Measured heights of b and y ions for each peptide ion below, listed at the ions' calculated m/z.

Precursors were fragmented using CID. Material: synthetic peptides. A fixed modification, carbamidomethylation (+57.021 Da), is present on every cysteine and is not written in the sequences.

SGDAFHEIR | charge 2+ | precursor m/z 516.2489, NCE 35
145.061; 0.1 [b2]
175.119; 10.0 [y1]
260.088; 27.1 [b3]
277.656; 16.3 [y4 2+]
288.203; 61.6 [y2]
331.125; 16.5 [b4]
351.190; 11.9 [y5 2+]
372.651; 0.9 [b7 2+]
386.709; 52.9 [y6 2+]
417.246; 40.0 [y3]
444.222; 36.1 [y7 2+]
472.733; 19.4 [y8 2+]
478.193; 15.4 [b5]
554.305; 100.0 [y4]
615.252; 19.5 [b6]
701.373; 60.1 [y5]
744.295; 51.9 [b7]
772.410; 15.9 [y6]
857.379; 15.7 [b8]
887.437; 4.4 [y7]
944.458; 0.6 [y8]

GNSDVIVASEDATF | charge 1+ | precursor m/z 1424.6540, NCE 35
582.241; 0.4 [y5]
586.283; 1.8 [b6]
669.273; 2.9 [y6]
685.352; 11.4 [b7]
740.310; 12.1 [y7]
756.389; 19.8 [b8]
839.378; 17.0 [y8]
843.421; 7.0 [b9]
952.462; 8.9 [y9]
972.463; 13.2 [b10]
1051.531; 2.8 [y10]
1087.490; 23.1 [b11]
1158.527; 50.1 [b12]
1253.590; 0.5 [y12]
1259.575; 100.0 [b13]
1367.633; 0.4 [y13]

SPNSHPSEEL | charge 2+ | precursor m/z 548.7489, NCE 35
185.092; 2.8 [b2]
261.145; 3.0 [y2]
262.117; 0.3 [b5 2+]
299.135; 0.7 [b3]
310.643; 0.2 [b6 2+]
354.159; 1.4 [b7 2+]
356.169; 0.2 [y6 2+]
386.167; 1.5 [b4]
390.187; 1.5 [y3]
418.680; 5.8 [b8 2+]
456.707; 5.7 [y8 2+]
477.219; 2.1 [y4]
483.202; 100.0 [b9 2+]
505.233; 24.1 [y9 2+]
523.226; 31.1 [b5]
574.272; 40.4 [y5]
620.279; 1.8 [b6]
707.311; 4.1 [b7]
711.331; 3.2 [y6]
798.363; 5.6 [y7]
836.353; 21.0 [b8]
912.406; 7.9 [y8]
965.396; 21.8 [b9]
1009.458; 0.3 [y9]

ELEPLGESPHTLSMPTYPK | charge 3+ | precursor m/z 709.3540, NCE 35
204.118; 0.1 [y3 2+]
243.134; 1.3 [b2]
244.166; 0.7 [y2]
303.168; 0.2 [y5 2+]
368.689; 0.1 [y6 2+]
372.177; 4.3 [b3]
407.229; 0.1 [y3]
412.205; 0.1 [y7 2+]
469.229; 0.3 [b4]
508.277; 1.1 [y4]
519.270; 0.8 [y9 2+]
582.313; 1.0 [b5]
587.800; 3.3 [y10 2+]
605.329; 1.9 [y5]
636.326; 7.6 [y11 2+]
639.335; 0.5 [b6]
652.330; 0.7 [b12 2+]
679.842; 37.8 [y12 2+]
695.846; 0.9 [b13 2+]
736.370; 1.0 [y6]
744.364; 7.9 [y13 2+]
761.366; 0.6 [b14 2+]
768.377; 1.3 [b7]
772.874; 56.5 [y14 2+]
823.402; 2.4 [y7]
829.416; 4.0 [y15 2+]
855.409; 0.4 [b8]
860.417; 0.2 [b16 2+]
877.943; 100.0 [y16 2+]
942.464; 7.6 [y17 2+]
952.462; 0.1 [b9]
990.475; 0.5 [b18 2+]
999.006; 0.2 [y18 2+]
1037.534; 0.3 [y9]
1089.521; 0.1 [b10]
1174.593; 0.2 [y10]
1190.569; 0.1 [b11]
1271.645; 0.6 [y11]
1303.653; 0.1 [b12]

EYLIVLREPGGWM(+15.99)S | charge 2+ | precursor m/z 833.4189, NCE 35
253.085; 2.2 [y2]
293.113; 3.2 [b2]
406.197; 7.0 [b3]
439.165; 3.6 [y3]
444.271; 0.1 [b7 2+]
468.206; 0.3 [y8 2+]
496.186; 3.0 [y4]
519.281; 9.1 [b4]
553.208; 8.1 [y5]
557.319; 0.4 [b9 2+]
574.282; 0.5 [y10 2+]
614.340; 0.6 [b11 2+]
618.350; 12.6 [b5]
630.824; 2.6 [y11 2+]
650.260; 100.0 [y6]
687.366; 5.5 [y12 2+]
707.380; 3.3 [b12 2+]
731.434; 16.7 [b6]
779.303; 23.2 [y7]
780.898; 34.0 [b13 2+]
887.535; 27.8 [b7]
935.404; 37.4 [y8]
1016.578; 89.5 [b8]
1048.488; 29.2 [y9]
1113.630; 2.9 [b9]
1147.556; 29.4 [y10]
1170.652; 5.9 [b10]
1227.673; 5.7 [b11]
1260.641; 6.7 [y11]
1373.725; 1.6 [y12]
1413.753; 9.1 [b12]

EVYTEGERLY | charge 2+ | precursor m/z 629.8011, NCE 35
182.081; 8.8 [y1]
229.118; 10.1 [b2]
295.165; 21.2 [y2]
319.169; 0.2 [y5 2+]
392.182; 5.6 [b3]
434.214; 7.8 [y7 2+]
451.266; 45.2 [y3]
482.722; 29.3 [b8 2+]
493.229; 6.7 [b4]
515.746; 47.4 [y8 2+]
539.264; 36.2 [b9 2+]
565.280; 1.2 [y9 2+]
580.309; 11.5 [y4]
622.272; 6.3 [b5]
637.330; 100.0 [y5]
679.293; 2.7 [b6]
766.373; 43.8 [y6]
808.336; 8.4 [b7]
867.421; 49.2 [y7]
964.437; 29.1 [b8]
1030.484; 45.9 [y8]
1077.521; 43.2 [b9]

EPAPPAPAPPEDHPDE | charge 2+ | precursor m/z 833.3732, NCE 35
263.087; 0.2 [y2]
298.140; 0.2 [b3]
360.140; 3.4 [y3]
395.193; 0.9 [b4]
468.191; 0.5 [y8 2+]
492.245; 0.3 [b5]
497.199; 2.1 [y4]
503.709; 0.1 [y9 2+]
552.236; 1.0 [y10 2+]
563.282; 2.1 [b6]
587.754; 0.4 [y11 2+]
612.226; 2.2 [y5]
636.281; 1.5 [y12 2+]
653.807; 1.0 [b13 2+]
660.335; 0.1 [b7]
684.807; 100.0 [y13 2+]
702.333; 0.3 [b14 2+]
720.326; 11.7 [y14 2+]
731.372; 2.4 [b8]
741.269; 0.4 [y6]
759.847; 2.6 [b15 2+]
768.852; 0.9 [y15 2+]
838.321; 0.9 [y7]
925.478; 0.1 [b10]
935.374; 46.1 [y8]
1006.411; 1.8 [y9]
1054.520; 1.3 [b11]
1103.464; 67.5 [y10]
1169.547; 1.4 [b12]
1174.501; 2.0 [y11]
1271.554; 5.6 [y12]
1306.606; 3.1 [b13]
1368.607; 2.9 [y13]
1403.659; 0.1 [b14]
1439.644; 0.5 [y14]
1518.686; 0.1 [b15]

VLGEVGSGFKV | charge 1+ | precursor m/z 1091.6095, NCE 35
393.250; 3.8 [y3]
399.224; 9.4 [b4]
450.271; 13.0 [y4]
498.292; 8.0 [b5]
537.303; 27.3 [y5]
555.314; 7.5 [b6]
594.325; 100.0 [y6]
642.346; 9.0 [b7]
693.393; 97.3 [y7]
699.367; 17.9 [b8]
822.436; 13.4 [y8]
846.436; 56.2 [b9]
879.457; 97.3 [y9]
974.531; 46.6 [b10]
992.541; 87.9 [y10]

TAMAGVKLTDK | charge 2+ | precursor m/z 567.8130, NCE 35
173.092; 6.7 [b2]
262.140; 3.6 [y2]
304.133; 10.4 [b3]
330.181; 1.2 [b7 2+]
352.221; 0.1 [y6 2+]
363.187; 7.5 [y3]
375.170; 5.0 [b4]
380.732; 3.7 [y7 2+]
416.250; 11.2 [y8 2+]
432.191; 1.5 [b5]
476.271; 8.8 [y4]
481.771; 100.0 [y9 2+]
494.760; 0.8 [b10 2+]
517.289; 17.7 [y10 2+]
531.260; 6.4 [b6]
604.366; 16.7 [y5]
659.354; 2.0 [b7]
703.435; 8.4 [y6]
760.456; 50.3 [y7]
772.439; 8.5 [b8]
831.493; 41.1 [y8]
873.486; 6.2 [b9]
962.534; 23.6 [y9]
988.513; 18.5 [b10]
1033.571; 0.7 [y10]

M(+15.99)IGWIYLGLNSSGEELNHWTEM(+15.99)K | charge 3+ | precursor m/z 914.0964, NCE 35
261.127; 1.0 [b2]
294.148; 0.4 [y2]
318.148; 5.2 [b3]
355.663; 1.6 [y5 2+]
423.191; 2.7 [y3]
424.192; 2.2 [y6 2+]
481.213; 1.2 [y7 2+]
504.228; 11.6 [b4]
524.238; 4.8 [y4]
537.755; 1.1 [y8 2+]
602.277; 2.4 [y9 2+]
617.312; 11.7 [b5]
695.309; 2.4 [y11 2+]
710.318; 3.7 [y5]
738.825; 4.4 [y12 2+]
780.375; 8.5 [b6]
782.341; 11.5 [y13 2+]
847.377; 5.4 [y6]
893.459; 18.2 [b7]
895.904; 39.6 [y15 2+]
924.415; 9.6 [y16 2+]
950.480; 3.7 [b8]
961.420; 4.7 [y7]
980.957; 29.0 [y17 2+]
1015.986; 0.9 [b18 2+]
1062.489; 100.0 [y18 2+]
1074.504; 1.8 [y8]
1109.025; 3.3 [b19 2+]
1119.031; 97.4 [y19 2+]
1159.549; 1.8 [b20 2+]
1177.607; 8.5 [b10]
1203.546; 6.0 [y9]
1212.070; 27.9 [y20 2+]
1224.070; 3.1 [b21 2+]
1240.581; 84.2 [y21 2+]
1297.123; 3.9 [y22 2+]
1297.588; 2.5 [b22 2+]
1332.589; 0.8 [y10]
1351.672; 0.5 [b12]
1408.693; 1.7 [b13]
1476.642; 1.4 [y12]
1563.674; 0.2 [y13]
1666.778; 0.1 [b15]
1893.905; 0.2 [b17]

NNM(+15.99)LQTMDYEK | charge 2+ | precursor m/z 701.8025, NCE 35
229.093; 9.3 [b2]
276.155; 7.5 [y2]
343.147; 15.6 [y5 2+]
376.129; 33.7 [b3]
439.219; 25.6 [y3]
489.213; 22.8 [b4]
514.242; 2.2 [y8 2+]
554.246; 61.4 [y4]
587.760; 18.6 [y9 2+]
617.271; 31.2 [b5]
644.781; 49.8 [y10 2+]
685.286; 69.0 [y5]
718.319; 6.7 [b6]
786.334; 100.0 [y6]
849.359; 11.2 [b7]
914.392; 63.4 [y7]
964.386; 15.1 [b8]
1027.476; 74.0 [y8]
1127.450; 6.8 [b9]
1174.512; 23.1 [y9]
1256.492; 10.9 [b10]
1288.555; 0.1 [y10]

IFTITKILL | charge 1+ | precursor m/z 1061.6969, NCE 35
358.270; 0.5 [y3]
362.207; 2.2 [b3]
475.292; 3.9 [b4]
486.365; 2.2 [y4]
576.339; 6.0 [b5]
587.413; 4.8 [y5]
700.497; 1.2 [y6]
704.434; 18.2 [b6]
801.544; 2.8 [y7]
817.518; 100.0 [b7]
930.602; 89.0 [b8]
948.613; 2.5 [y8]

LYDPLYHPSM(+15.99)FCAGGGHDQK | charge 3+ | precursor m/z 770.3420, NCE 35
275.171; 7.4 [y2]
277.155; 9.7 [b2]
321.154; 1.8 [y6 2+]
390.198; 1.2 [y3]
392.182; 12.7 [b3]
465.198; 1.3 [y9 2+]
489.234; 3.3 [b4]
500.250; 1.8 [b8 2+]
527.257; 4.5 [y4]
538.733; 2.9 [y10 2+]
543.766; 11.4 [b9 2+]
584.279; 6.6 [y5]
602.318; 2.9 [b5]
612.250; 6.2 [y11 2+]
617.284; 3.8 [b10 2+]
641.300; 11.6 [y6]
655.766; 16.3 [y12 2+]
690.818; 7.3 [b11 2+]
698.322; 20.0 [y7]
704.293; 13.0 [y13 2+]
765.382; 1.1 [b6]
769.359; 1.0 [y8]
834.863; 3.8 [b14 2+]
863.374; 6.9 [b15 2+]
902.441; 12.3 [b7]
910.896; 7.5 [y16 2+]
929.389; 5.1 [y9]
959.422; 100.0 [y17 2+]
960.414; 33.4 [b17 2+]
999.493; 5.9 [b8]
1017.927; 52.8 [b18 2+]
1076.458; 3.4 [y10]
1081.957; 7.1 [b19 2+]
1086.526; 2.5 [b9]
1098.467; 14.6 [y19 2+]
1223.493; 1.7 [y11]
1407.578; 2.6 [y13]

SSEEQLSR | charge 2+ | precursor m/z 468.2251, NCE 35
175.071; 59.0 [b2]
175.119; 59.0 [y1]
252.150; 2.1 [y4 2+]
262.151; 90.3 [y2]
304.114; 11.2 [b3]
316.672; 1.5 [y5 2+]
375.235; 58.7 [y3]
381.193; 45.2 [y6 2+]
424.709; 29.0 [y7 2+]
433.157; 33.3 [b4]
503.294; 55.5 [y4]
561.215; 25.3 [b5]
632.336; 91.0 [y5]
674.299; 66.9 [b6]
761.331; 100.0 [b7]
761.379; 100.0 [y6]
848.411; 1.6 [y7]